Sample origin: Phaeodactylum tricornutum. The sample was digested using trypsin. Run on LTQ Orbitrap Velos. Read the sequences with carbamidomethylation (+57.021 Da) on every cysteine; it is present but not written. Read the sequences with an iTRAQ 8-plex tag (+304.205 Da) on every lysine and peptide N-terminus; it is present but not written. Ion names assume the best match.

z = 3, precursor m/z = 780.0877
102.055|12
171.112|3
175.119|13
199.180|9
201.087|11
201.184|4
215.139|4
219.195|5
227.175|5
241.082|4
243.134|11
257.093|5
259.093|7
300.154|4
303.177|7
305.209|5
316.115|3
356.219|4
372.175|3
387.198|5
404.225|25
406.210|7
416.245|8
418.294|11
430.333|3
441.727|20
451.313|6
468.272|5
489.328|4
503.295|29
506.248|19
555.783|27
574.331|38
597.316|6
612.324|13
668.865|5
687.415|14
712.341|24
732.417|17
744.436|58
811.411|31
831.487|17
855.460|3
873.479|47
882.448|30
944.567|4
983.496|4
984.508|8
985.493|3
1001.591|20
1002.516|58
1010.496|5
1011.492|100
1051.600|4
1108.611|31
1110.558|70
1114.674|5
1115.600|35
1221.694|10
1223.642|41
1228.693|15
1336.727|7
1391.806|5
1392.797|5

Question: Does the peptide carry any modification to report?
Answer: Yes, the peptide has deamidation on Q10.

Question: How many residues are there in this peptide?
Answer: A total of 18 residues.

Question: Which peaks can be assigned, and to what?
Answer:
175.119: y(1)
303.177: y(2)
404.225: y(3)
503.295: y(4)
574.331: y(5)
687.415: y(6)
744.436: y(7)
873.479: y(8)
1002.516: y(9)
1115.600: y(10)
1228.693: y(11)
468.272: b(1)
597.316: b(2)
712.341: b(3)
811.411: b(4)
882.448: b(5)
1011.492: b(6)
1110.558: b(7)
1223.642: b(8)
1336.727: b(9)
387.198: y(3)-NH3
855.460: y(8)-H2O
984.508: y(9)-H2O
985.493: y(9)-NH3
983.496: a(6)
171.112: int. VA
199.180: int. LI-CO
201.087: int. AE
215.139: int. IQ(deam)-CO
227.175: int. LI
241.082: int. Q(deam)E-H2O
243.134: int. IQ(deam)
259.093: int. Q(deam)E
300.154: int. VAE
316.115: int. Q(deam)EG
356.219: int. LIQ(deam)
372.175: int. IQ(deam)E
102.055: immonium E

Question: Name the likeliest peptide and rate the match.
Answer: YEDVAEVLIQ(deam)EGLAVTQR, secure

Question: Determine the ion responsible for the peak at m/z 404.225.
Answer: m/z 404.225 = y(3); the last 3 residues (TQR), charge 1+.

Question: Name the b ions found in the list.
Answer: b1, b2, b3, b4, b5, b6, b7, b8 and b9.

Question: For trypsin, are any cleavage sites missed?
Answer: Zero missed sites.